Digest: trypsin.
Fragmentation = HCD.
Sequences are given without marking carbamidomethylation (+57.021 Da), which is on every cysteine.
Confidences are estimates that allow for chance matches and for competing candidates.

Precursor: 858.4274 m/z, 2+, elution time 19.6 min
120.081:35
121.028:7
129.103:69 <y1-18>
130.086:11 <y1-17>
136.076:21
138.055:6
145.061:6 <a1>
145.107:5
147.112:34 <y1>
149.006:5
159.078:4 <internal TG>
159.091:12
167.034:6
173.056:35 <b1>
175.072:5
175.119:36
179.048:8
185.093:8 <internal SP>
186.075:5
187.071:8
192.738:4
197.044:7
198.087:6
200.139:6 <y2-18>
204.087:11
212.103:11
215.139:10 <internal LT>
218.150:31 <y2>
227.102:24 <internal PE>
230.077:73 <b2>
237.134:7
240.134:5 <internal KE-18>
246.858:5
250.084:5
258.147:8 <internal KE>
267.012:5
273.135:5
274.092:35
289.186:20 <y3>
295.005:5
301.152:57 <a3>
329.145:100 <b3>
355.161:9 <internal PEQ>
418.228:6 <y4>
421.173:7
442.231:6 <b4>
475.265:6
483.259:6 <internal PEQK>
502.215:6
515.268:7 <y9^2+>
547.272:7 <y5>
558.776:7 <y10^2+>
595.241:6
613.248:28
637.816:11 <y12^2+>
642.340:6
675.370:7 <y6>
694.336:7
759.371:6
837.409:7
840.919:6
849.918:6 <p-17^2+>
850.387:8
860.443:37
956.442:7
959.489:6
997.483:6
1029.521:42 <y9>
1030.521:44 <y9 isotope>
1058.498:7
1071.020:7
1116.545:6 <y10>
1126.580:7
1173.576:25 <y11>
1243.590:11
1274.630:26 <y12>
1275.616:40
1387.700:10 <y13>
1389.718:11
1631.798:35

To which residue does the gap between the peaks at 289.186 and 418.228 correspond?
gap=129.042; residue=glutamate (E); residue mass=129.043

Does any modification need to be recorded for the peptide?
Yes. The peptide carries the following: carbamylation on the N-terminus.

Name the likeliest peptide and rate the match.
[Carbamyl]-EGVLTGSPEQKEEAAK
P(correct): 0.99

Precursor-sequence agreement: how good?
Error in ppm: +1.7 (calculated m/z 858.4260).

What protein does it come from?
Stalled ribosome sensor GCN1 (GCN1, Q92616), residues 2270 to 2285.

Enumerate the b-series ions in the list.
b1, b2, b3 and b4.

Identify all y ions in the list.
y1, y2, y3, y4, y5, y6, y9, y10, y11, y12 and y13.